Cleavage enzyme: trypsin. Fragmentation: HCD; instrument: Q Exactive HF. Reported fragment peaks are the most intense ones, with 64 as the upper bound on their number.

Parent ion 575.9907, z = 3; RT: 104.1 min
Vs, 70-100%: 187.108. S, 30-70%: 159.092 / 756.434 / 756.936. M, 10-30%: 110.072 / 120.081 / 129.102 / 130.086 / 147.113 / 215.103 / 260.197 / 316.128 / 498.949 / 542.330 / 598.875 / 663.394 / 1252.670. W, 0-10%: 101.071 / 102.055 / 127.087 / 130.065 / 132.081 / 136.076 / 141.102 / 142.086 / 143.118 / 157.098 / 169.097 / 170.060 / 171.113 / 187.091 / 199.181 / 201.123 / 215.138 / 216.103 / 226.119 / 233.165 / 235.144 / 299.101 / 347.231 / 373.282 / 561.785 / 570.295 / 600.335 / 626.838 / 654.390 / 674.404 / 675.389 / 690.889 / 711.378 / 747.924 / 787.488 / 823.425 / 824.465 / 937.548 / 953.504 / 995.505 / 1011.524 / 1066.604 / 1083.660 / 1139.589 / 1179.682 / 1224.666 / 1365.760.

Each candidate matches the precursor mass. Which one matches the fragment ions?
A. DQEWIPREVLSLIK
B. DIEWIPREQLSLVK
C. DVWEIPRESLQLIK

Candidate C. The matched b and y ions number 3 for A, 1 for B and 9 for C.

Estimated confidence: almost certain
Fragment ions: immonium Q (101.071), immonium E (102.055), y1-H2O (129.102), y1-NH3 (130.086), y1 (147.113), immonium W (159.092), a2 (187.108), int(SL) (201.123), b2 (215.103), b2 isotope (216.103), y2 (260.197), int(WE) (316.128), y3 (373.282), y9(2+) (542.330), y10(2+) (598.875), y11-H2O(2+) (654.390), y11(2+) (663.394), int(PRESLQ) (711.378), y12-NH3(2+) (747.924), y12(2+) (756.434), y12(2+) isotope (756.936), y9 (1083.660)